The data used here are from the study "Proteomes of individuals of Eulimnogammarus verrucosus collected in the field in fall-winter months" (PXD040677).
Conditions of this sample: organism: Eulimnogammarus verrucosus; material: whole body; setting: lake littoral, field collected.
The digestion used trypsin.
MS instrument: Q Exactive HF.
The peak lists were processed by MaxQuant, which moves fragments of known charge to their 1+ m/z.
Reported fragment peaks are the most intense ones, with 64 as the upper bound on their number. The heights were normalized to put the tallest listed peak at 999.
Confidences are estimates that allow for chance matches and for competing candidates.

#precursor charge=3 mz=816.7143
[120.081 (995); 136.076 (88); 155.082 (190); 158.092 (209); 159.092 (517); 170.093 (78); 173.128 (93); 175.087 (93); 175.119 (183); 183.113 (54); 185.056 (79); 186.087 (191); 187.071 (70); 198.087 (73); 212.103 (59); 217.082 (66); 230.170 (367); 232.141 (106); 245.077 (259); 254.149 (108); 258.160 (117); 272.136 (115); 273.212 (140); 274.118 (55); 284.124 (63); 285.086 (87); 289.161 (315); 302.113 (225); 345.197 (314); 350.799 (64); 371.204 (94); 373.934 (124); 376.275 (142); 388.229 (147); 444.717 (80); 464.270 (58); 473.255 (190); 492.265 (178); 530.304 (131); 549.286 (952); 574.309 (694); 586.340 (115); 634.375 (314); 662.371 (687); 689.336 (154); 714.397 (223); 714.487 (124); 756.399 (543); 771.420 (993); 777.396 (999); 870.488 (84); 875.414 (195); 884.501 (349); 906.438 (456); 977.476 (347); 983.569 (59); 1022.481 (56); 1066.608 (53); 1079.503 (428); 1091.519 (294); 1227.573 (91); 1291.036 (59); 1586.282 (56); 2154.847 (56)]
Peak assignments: y1 175.119 | y2 232.141 | y3 289.161 | y4 388.229 | y5 574.309 | y6 689.336 | y7 875.414 | y8 1022.481 | y9 1079.503 | b1 345.197 | b2 492.265 | b3 549.286 | b4 662.371 | b5 777.396 | b6 906.438 | b7 977.476 | b8 1091.519 | y1-NH3 158.092 | y3-NH3 272.136 | y4-NH3 371.204 | a2 464.270 | a4 634.375 | int AN 186.087 | int DE-CO 217.082 | int DE 245.077 | int WD-CO 274.118 | int WD 302.113 | imm. F 120.081 | imm. W 159.092 | intact tag 230.170
Possible peptides: {"[+229.1629]-DFGIDEANMFGFWDWVGGR": "99%"}
Molecular formula: C111[13C]4H155N26[15N]O31S; Matched intensity: 67%; Bonds covered: 17 of 18; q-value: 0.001